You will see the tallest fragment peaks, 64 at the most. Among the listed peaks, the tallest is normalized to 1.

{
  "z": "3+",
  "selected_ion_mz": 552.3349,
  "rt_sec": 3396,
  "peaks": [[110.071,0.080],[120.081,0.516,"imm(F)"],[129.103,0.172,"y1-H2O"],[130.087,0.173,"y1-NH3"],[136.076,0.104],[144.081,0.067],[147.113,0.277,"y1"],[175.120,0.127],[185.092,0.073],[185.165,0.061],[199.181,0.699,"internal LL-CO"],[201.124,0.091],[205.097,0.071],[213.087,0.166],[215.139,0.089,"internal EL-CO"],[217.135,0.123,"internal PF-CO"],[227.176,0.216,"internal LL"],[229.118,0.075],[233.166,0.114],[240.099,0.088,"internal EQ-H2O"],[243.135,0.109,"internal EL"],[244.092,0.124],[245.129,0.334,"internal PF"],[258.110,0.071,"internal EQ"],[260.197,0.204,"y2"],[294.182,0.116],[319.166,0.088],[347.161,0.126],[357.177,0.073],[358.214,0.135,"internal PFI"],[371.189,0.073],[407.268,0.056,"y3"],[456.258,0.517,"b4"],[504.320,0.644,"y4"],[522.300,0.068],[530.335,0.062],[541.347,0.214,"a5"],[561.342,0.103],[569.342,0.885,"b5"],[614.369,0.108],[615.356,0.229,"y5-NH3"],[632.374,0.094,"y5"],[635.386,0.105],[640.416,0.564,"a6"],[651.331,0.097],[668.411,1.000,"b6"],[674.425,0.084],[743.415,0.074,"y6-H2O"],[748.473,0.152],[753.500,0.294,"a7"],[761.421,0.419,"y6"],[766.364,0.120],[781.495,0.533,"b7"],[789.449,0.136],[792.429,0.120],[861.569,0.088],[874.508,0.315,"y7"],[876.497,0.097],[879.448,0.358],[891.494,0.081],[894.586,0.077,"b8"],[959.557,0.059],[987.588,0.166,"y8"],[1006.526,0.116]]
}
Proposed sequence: RLGELVLLEQPFIK
Estimated probability: 0.99
Modifications: none; Calculated monoisotopic mass: 1653.9818 Da; Precursor mass error: +0.7 ppm; Observed mass: 1653.983 Da

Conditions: Digestion enzyme: trypsin. Fragmentation used: HCD.